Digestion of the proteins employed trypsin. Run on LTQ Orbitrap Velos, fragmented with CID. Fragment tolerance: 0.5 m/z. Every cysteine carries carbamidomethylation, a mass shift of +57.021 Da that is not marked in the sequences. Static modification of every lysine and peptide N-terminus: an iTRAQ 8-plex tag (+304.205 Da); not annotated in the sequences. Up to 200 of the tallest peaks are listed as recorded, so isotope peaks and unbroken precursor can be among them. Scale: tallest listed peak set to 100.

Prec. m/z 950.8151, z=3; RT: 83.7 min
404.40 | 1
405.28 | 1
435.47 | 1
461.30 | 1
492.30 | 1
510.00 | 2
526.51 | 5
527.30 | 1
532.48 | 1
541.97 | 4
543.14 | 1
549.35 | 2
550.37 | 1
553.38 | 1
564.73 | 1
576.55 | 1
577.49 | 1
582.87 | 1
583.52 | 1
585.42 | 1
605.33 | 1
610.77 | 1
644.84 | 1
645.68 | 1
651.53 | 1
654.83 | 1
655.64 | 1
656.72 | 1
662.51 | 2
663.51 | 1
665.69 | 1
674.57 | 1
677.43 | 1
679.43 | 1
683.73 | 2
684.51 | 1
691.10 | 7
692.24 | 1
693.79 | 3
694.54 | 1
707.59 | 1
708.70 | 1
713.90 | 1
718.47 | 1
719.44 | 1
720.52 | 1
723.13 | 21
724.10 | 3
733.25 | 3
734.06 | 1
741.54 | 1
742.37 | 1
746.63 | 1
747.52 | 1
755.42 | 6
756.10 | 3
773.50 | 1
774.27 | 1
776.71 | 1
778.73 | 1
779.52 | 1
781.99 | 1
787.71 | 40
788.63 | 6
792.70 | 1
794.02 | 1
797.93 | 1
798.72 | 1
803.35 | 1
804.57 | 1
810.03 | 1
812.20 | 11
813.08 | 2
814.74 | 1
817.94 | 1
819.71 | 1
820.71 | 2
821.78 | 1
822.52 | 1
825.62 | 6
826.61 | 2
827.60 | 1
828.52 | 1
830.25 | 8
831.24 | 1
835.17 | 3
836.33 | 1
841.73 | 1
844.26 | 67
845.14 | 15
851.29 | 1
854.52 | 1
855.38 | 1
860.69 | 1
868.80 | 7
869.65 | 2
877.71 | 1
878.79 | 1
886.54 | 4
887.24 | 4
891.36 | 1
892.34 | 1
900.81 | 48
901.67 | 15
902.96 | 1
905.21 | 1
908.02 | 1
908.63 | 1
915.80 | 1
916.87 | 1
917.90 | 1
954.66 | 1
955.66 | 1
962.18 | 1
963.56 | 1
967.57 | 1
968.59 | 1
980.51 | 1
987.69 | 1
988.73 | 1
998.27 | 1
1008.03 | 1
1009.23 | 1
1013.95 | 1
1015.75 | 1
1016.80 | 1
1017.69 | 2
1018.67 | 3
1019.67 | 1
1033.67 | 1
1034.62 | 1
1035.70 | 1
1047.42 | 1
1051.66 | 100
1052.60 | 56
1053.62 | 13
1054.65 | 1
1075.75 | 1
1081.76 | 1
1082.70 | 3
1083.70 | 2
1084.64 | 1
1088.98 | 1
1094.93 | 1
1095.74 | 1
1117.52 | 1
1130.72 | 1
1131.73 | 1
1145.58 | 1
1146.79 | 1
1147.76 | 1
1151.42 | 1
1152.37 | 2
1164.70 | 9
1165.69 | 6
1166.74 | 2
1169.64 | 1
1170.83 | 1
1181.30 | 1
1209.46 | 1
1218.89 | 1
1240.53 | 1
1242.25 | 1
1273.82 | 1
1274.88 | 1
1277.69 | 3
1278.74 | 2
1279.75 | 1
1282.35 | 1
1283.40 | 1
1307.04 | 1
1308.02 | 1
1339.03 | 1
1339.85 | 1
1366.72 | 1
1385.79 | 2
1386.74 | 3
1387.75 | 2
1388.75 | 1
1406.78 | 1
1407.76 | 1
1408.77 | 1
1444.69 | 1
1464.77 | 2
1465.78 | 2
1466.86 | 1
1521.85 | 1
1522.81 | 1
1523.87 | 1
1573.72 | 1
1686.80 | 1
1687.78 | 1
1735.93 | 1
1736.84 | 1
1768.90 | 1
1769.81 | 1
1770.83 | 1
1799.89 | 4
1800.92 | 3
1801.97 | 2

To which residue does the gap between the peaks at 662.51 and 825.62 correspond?
The gap amounts to 163.11; the matching residue is tyrosine (Y) at residue mass 163.06.

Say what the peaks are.
1051.66  y8
844.26  b11 2+
1052.60  y8 M+1
900.81  b12 2+
787.71  b10 2+
723.13  b9 2+
1164.70  y9
825.62  y6
1165.69  y9 M+1
526.51  y8 2+
541.97  b6 2+
1799.89  b12
1082.70  b6
1800.92  b12 M+1
835.17  b11-H2O 2+
1277.69  y10
662.51  y5
826.61  y6 M+1
820.71  b4
1278.74  y10 M+1
1083.70  b6 M+1
663.51  y5 M+1
821.78  b4 M+1

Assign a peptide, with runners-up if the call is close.
RVFIM(ox)DSCDELIPEYLNFIR (prob. 0.99)

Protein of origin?
Heat shock protein HSP 90-beta (Hsp90ab1, P34058, Rattus norvegicus), residues 359 to 378.

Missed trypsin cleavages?
Cleavage was missed after R1, for a total of 1.